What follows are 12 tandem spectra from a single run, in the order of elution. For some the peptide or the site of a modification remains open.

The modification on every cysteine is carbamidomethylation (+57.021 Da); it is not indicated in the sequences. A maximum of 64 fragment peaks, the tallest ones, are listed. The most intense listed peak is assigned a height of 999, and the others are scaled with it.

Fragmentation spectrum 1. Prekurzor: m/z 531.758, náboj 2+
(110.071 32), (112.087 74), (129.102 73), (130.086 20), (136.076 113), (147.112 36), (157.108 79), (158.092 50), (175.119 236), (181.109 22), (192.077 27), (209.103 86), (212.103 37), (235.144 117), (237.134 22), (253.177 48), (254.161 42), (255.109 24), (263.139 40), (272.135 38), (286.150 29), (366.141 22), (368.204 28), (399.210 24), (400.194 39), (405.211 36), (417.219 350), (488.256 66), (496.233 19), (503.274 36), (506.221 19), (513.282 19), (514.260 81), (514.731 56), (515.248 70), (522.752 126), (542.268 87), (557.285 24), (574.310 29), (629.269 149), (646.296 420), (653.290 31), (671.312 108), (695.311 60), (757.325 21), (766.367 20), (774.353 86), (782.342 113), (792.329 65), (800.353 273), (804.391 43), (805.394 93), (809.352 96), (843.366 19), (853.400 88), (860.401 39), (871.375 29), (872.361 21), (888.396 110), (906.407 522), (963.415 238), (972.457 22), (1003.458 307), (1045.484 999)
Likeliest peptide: RPNYDQNR - almost certain
Annotated peaks:
imm(R-NH3) 112.09
imm(Y) 136.08
y1-H2O 157.11
y1-NH3 158.09
y1 175.12
internal-PN 212.10
b2-NH3 237.13
b2 254.16
y2-NH3 272.14
b3 368.20
y3-H2O 399.21
y3-NH3 400.19
y3 417.22
parent-H2O 2+ 522.75
b5-NH3 629.27
b5 646.30
y5 695.31
b6-NH3 757.33
b6 774.35
y6-NH3 792.33
y6 809.35
a7 860.40
b7-NH3 871.38
b7 888.40
y7 906.41
Probably mixed in: VYEEHTER/2 at m/z 531.75, with b2 263.14, y3 405.21, y4 542.27, y5 671.31, y6 800.35, y7 963.42

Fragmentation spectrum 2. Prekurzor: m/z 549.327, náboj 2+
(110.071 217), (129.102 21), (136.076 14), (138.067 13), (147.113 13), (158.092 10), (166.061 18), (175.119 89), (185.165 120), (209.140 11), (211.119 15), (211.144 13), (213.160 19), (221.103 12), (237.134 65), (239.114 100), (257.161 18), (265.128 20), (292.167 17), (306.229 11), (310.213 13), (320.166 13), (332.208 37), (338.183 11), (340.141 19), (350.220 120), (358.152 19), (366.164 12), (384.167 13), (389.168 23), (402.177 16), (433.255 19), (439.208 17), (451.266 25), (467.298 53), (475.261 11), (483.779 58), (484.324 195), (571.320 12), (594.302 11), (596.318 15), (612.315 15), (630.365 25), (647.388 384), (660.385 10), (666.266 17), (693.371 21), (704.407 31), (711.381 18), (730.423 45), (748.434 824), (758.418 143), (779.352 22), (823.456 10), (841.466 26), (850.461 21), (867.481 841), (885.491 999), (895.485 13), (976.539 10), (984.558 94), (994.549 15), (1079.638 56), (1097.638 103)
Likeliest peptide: IVHTYPLVR - almost certain
Annotated peaks:
imm(H) 110.07
imm(Y) 136.08
y1-NH3 158.09
y1 175.12
a2 185.17
internal-VH-CO 209.14
internal-HT-CO 211.12
internal-PL 211.14
b2 213.16
internal-HT-H2O 221.10
internal-VH 237.13
internal-HT 239.11
y2-NH3 257.16
internal-PLV 310.21
b3-H2O 332.21
internal-VHT 338.18
b3 350.22
internal-HTY-H2O 384.17
internal-HTY 402.18
b4-H2O 433.26
b4 451.27
y4-NH3 467.30
y8-H2O 2+ 483.78
y4 484.32
b5-H2O 596.32
y5-NH3 630.37
y5 647.39
b6-H2O 693.37
b6 711.38
y6-H2O 730.42
y6 748.43
y7-H2O 867.48
y7 885.49
y8 984.56

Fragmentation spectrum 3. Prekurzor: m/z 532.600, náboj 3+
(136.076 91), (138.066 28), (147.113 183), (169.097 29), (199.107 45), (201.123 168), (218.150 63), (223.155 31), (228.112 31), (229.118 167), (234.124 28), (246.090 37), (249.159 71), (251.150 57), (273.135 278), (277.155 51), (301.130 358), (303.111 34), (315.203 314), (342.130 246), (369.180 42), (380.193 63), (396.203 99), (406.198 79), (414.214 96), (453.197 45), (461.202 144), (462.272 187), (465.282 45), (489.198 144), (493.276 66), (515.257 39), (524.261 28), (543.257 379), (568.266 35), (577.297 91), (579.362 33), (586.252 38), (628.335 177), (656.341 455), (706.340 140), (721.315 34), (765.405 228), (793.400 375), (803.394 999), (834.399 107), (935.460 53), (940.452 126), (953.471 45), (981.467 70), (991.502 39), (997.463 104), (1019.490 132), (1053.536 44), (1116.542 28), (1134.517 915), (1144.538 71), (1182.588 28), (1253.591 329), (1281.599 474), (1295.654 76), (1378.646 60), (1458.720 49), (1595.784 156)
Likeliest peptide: HYIELHPEDFPAK - almost certain
Annotated peaks:
imm(Y) 136.08
y1 147.11
internal-PA 169.10
y2-NH3 201.12
y2 218.15
internal-LH-CO 223.16
internal-YI-CO 249.16
internal-LH 251.15
a2 273.14
internal-YI 277.16
b2 301.13
y3 315.20
internal-PED 342.13
internal-ELH 380.19
b3-H2O 396.20
internal-YIE 406.20
b3 414.21
y4 462.27
internal-PEDF 489.20
internal-IELH 493.28
b4 543.26
y5 577.30
internal-PEDFP 586.25
b5 656.34
y6 706.34
a6 765.41
b6 793.40
y7 803.39
y8 940.45
a8 991.50
b8 1019.49
y9 1053.54
b9 1134.52
y10 1182.59
a10 1253.59
b10 1281.60
y11 1295.65
b11 1378.65
y12 1458.72
parent 1595.78

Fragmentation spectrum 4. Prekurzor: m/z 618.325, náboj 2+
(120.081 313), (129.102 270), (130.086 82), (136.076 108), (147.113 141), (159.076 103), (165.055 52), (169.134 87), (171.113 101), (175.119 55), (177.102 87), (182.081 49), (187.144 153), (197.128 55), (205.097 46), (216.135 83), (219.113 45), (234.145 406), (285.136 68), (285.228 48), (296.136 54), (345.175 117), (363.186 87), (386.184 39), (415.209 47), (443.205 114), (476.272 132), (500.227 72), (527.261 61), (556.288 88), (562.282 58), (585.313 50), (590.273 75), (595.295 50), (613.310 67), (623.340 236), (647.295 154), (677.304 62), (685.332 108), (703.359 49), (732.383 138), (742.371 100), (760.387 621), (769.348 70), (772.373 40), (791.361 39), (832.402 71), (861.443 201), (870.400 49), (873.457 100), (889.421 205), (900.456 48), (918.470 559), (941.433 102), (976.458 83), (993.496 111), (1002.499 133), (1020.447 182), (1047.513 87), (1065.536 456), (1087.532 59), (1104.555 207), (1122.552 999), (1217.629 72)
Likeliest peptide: IGFGTHFIESK - almost certain
Annotated peaks:
imm(F) 120.08
y1-H2O 129.10
y1-NH3 130.09
y1 147.11
internal-GT 159.08
b2 171.11
internal-GF-CO 177.10
internal-GF 205.10
y2-H2O 216.14
y2 234.15
internal-HF 285.14
internal-GTH 296.14
y3-H2O 345.18
y3 363.19
internal-THF 386.18
internal-FGTH 443.21
y4 476.27
internal-HFIE 527.26
a6 585.31
b6-H2O 595.30
b6 613.31
y5 623.34
a7 732.38
b7-H2O 742.37
b7 760.39
y7 861.44
b8 873.46
y8-H2O 900.46
y8 918.47
b9 1002.50
y9-H2O 1047.51
y9 1065.54
y10-H2O 1104.56
y10 1122.55

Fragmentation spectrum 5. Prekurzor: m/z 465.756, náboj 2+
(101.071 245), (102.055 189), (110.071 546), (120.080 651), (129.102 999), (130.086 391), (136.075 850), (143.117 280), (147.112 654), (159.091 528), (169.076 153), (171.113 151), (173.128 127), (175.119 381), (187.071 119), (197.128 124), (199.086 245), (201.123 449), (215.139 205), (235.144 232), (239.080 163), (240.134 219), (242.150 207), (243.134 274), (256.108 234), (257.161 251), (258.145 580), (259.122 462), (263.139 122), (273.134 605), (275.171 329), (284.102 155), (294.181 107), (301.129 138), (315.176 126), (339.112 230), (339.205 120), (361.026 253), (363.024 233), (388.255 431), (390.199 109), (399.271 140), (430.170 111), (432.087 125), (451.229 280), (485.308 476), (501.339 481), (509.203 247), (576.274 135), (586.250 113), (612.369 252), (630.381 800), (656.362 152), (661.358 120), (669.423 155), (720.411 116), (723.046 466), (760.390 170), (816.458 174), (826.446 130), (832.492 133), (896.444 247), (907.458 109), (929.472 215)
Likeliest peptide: NWELLQK - about even; alternatively NWELIQK - about even
Leucine and isoleucine cannot be told apart here.
Annotated peaks for the first candidate:
imm(Q) 101.07
imm(E) 102.06
y1-H2O 129.10
y1-NH3 130.09
y1 147.11
imm(W) 159.09
y2-H2O 257.16
y2-NH3 258.15
a2 273.13
y2 275.17
b2-NH3 284.10
b2 301.13
y3 388.26
b3 430.17
y4 501.34
y5-H2O 612.37
y5 630.38
y6 816.46

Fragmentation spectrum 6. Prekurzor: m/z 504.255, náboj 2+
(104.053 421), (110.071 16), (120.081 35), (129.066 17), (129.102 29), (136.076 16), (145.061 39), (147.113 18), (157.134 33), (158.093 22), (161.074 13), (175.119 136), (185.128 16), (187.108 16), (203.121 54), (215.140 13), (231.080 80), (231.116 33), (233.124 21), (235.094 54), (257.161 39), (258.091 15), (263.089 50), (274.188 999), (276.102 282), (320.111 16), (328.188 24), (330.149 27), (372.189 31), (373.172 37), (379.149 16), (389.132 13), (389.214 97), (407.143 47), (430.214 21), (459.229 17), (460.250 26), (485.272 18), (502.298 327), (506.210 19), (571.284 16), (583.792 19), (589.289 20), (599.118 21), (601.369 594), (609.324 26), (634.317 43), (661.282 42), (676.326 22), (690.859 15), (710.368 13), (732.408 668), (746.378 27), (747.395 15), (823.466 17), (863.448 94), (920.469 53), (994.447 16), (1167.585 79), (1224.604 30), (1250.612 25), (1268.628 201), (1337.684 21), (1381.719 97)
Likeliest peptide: SGMMVIDVR - almost certain
Annotated peaks:
imm(M) 104.05
b2 145.06
y1-NH3 158.09
y1 175.12
internal-MV-CO 203.12
internal-MV 231.12
internal-MM-CO 235.09
y2-NH3 257.16
b3-H2O 258.09
internal-MM 263.09
y2 274.19
b3 276.10
internal-GMM 320.11
internal-VID 328.19
y3-NH3 372.19
a4 379.15
b4-H2O 389.13
y3 389.21
b4 407.14
internal-MVID 459.23
y4-NH3 485.27
y4 502.30
b5 506.21
y5 601.37
y6 732.41
y7 863.45
y8 920.47

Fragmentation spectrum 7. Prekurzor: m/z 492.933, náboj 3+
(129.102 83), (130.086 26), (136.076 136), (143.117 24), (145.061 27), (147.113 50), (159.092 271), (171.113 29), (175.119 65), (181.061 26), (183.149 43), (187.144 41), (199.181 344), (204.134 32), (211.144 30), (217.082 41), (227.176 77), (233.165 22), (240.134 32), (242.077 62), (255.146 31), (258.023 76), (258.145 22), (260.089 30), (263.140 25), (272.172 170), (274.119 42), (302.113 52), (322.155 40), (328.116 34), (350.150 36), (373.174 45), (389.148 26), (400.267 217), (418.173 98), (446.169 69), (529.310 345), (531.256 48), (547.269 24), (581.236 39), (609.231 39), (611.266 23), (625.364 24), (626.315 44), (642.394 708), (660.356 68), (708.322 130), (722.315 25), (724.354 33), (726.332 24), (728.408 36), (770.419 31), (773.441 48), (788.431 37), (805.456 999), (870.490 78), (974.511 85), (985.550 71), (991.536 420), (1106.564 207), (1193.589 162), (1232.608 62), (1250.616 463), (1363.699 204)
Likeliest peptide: ILGSDWYLEKPR - almost certain
Annotated peaks:
imm(Y) 136.08
internal-LG-CO 143.12
internal-GS 145.06
imm(W) 159.09
internal-LG 171.11
y1 175.12
a2 199.18
b2 227.18
internal-EK-H2O 240.13
internal-GSD-H2O 242.08
y2-NH3 255.15
internal-EK 258.15
internal-GSD 260.09
y2 272.17
internal-DW-CO 274.12
internal-DW 302.11
internal-WY-CO 322.16
internal-WY 350.15
internal-LGSD 373.17
internal-SDW 389.15
y3 400.27
internal-GSDW 446.17
y4 529.31
y5-NH3 625.36
y5 642.39
y6-NH3 788.43
y6 805.46
y7-NH3 974.51
y7 991.54
y8 1106.56
y9 1193.59
y10-H2O 1232.61
y10 1250.62
y11 1363.70

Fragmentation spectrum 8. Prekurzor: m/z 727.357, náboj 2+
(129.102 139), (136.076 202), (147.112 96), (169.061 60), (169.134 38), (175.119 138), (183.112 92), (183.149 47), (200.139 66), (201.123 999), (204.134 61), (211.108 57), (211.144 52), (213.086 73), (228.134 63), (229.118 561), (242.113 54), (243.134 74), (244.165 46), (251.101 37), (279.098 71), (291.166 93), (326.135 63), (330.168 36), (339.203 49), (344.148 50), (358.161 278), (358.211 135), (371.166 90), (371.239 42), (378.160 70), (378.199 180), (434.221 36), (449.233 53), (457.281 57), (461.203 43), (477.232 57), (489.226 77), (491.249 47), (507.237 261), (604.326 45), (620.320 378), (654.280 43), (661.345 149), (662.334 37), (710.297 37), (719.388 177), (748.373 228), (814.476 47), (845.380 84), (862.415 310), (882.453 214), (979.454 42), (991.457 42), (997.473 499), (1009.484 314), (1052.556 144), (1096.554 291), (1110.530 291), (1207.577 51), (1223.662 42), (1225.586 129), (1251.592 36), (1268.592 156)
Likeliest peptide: DLEVDYVIESSGK - almost certain
Annotated peaks:
y1-H2O 129.10
imm(Y) 136.08
y1 147.11
a2 201.12
y2 204.13
b2-H2O 211.11
b2 229.12
internal-LE 243.13
internal-DY-CO 251.10
internal-DY 279.10
y3 291.17
a3 330.17
b3 358.16
y4 378.20
internal-VDYV 477.23
y5-H2O 489.23
internal-DYVI 491.25
y5 507.24
y6 620.32
y7 719.39
y8 882.45
y9-H2O 979.45
y9 997.47
y10 1096.55
y11-H2O 1207.58
y11 1225.59

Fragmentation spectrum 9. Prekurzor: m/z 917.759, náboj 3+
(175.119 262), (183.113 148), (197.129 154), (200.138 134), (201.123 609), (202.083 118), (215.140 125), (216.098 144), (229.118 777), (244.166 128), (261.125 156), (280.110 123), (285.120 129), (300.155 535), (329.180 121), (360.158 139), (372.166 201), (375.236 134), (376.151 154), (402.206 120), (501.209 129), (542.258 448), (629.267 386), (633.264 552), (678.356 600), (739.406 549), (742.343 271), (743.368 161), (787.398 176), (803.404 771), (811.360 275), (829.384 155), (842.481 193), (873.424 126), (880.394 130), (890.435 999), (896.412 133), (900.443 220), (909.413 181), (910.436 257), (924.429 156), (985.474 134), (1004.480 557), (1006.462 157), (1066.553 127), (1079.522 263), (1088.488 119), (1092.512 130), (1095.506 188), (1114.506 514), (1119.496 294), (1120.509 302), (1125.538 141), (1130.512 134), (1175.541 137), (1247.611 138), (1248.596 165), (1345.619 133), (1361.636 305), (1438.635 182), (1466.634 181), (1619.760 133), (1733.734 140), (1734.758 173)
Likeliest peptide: DLAVM(+15.99)LDMLDEQNKDNPDTAMTVR - about even; alternatively DLAVMLDM(+15.99)LDEQNKDNPDTAMTVR - less likely
The site of the modification is ambiguous.
Annotated peaks for the first candidate:
y1 175.12
a2 201.12
b2 229.12
b3 300.16
internal-LDM 360.16
y3 375.24
internal-M(+15.99)LD 376.15
y6 678.36
y8-NH3 873.42
y8 890.44
y9 1004.48
b20-H2O 2+ 1114.51
y10 1119.50
y11 1247.61
y12 1361.64

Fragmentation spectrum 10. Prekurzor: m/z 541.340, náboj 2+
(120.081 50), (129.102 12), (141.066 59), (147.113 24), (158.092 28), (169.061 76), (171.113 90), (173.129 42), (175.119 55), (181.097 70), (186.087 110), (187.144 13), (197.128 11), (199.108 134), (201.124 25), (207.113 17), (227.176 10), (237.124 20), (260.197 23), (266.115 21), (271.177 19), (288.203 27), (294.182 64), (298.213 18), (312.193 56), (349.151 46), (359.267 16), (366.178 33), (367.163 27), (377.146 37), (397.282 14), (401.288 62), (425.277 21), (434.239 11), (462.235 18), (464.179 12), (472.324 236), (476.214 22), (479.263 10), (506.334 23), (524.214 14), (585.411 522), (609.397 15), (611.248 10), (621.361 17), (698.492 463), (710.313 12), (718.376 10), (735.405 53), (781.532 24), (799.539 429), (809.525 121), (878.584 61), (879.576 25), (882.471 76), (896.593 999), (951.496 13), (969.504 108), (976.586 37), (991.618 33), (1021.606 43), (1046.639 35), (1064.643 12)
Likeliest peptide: ANPTILALLR - almost certain
Annotated peaks:
a2 158.09
b2-NH3 169.06
internal-PT-CO 171.11
y1 175.12
internal-PT-H2O 181.10
b2 186.09
internal-PT 199.11
internal-IL 227.18
b3-NH3 266.12
y2-NH3 271.18
y2 288.20
internal-PTI-H2O 294.18
internal-ILA 298.21
internal-PTI 312.19
b4-H2O 366.18
b4-NH3 367.16
y3 401.29
internal-PTIL 425.28
y4 472.32
b5-H2O 479.26
y5 585.41
internal-PTILAL 609.40
y6 698.49
y7-H2O 781.53
y7 799.54
y8-H2O 878.58
y8 896.59
Probably mixed in: LSFNDFVIK/2 at m/z 541.80, with y1 147.11, b2 201.12, y2 260.20, y3 359.27, b4 462.24, y4 506.33, y5 621.36, y6 735.41, y7 882.47, y8 969.50

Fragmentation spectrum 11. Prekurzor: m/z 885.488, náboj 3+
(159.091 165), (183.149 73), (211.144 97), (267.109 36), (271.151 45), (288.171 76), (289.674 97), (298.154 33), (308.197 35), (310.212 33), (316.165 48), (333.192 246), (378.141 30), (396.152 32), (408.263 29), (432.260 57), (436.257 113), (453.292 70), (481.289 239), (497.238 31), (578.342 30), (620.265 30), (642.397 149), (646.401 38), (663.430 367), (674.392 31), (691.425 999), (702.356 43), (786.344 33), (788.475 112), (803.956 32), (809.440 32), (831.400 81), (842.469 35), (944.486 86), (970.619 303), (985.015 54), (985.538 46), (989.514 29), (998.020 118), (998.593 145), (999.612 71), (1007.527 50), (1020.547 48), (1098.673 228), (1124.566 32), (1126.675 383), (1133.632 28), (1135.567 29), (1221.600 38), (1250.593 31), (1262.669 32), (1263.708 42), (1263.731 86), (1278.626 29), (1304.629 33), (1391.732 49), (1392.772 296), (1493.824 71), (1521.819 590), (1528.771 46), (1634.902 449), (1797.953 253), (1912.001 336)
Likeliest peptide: RNPLPLPPIQHEELYNTPLVWK - almost certain
Annotated peaks:
imm(W) 159.09
internal-PL-CO 183.15
internal-PL 211.14
internal-HE 267.11
b2 271.15
b5 2+ 289.67
internal-PLP 308.20
internal-PLV 310.21
y2-NH3 316.17
y2 333.19
internal-HEE-H2O 378.14
internal-HEE 396.15
y3 432.26
internal-PPIQ 436.26
a4 453.29
b4 481.29
b5 578.34
y5 642.40
a6 663.43
b6-NH3 674.39
b6 691.43
internal-PPIQHE 702.36
b7 788.48
b14-NH3 2+ 809.44
b17-H2O 2+ 998.02
y8 1020.55
a10 1098.67
b10 1126.68
y9 1133.63
y10 1262.67
b11 1263.73
y11 1391.73
b12 1392.77
a13 1493.82
b13 1521.82
y12 1528.77
b14 1634.90
b15 1797.95
b16 1912.00

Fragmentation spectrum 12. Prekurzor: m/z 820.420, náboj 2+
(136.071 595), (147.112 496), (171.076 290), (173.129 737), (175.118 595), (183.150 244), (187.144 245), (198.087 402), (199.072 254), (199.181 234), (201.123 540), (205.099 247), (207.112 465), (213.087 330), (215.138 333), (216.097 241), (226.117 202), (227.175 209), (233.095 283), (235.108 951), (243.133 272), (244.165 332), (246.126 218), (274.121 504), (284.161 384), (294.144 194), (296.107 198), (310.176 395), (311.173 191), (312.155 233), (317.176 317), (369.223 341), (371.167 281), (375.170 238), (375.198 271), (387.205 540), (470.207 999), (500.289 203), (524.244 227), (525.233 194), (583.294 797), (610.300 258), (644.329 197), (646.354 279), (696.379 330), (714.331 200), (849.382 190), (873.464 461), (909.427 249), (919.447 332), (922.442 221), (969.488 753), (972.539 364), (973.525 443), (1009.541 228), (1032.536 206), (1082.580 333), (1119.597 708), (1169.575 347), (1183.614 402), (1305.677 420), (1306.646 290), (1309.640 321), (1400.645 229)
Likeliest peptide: SFTGQFVIDEDILR - highly likely
Annotated peaks:
y1 175.12
a2 207.11
b2 235.11
b4-H2O 375.17
y11-NH3 2+ 644.33
y7 873.46
y8 972.54
y9 1119.60

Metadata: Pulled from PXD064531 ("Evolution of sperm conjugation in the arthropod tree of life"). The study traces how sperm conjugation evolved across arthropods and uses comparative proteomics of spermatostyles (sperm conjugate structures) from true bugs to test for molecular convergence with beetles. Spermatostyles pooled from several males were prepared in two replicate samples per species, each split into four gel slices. Experimental condition: organism: Cuerna striata; material: spermatostyles (pooled from several males); extract: SDS-PAGE gel slice, in-gel tryptic digest; fraction: gel slice 4. The peptides result from digestion with trypsin. The measurements were made on Orbitrap Fusion Lumos.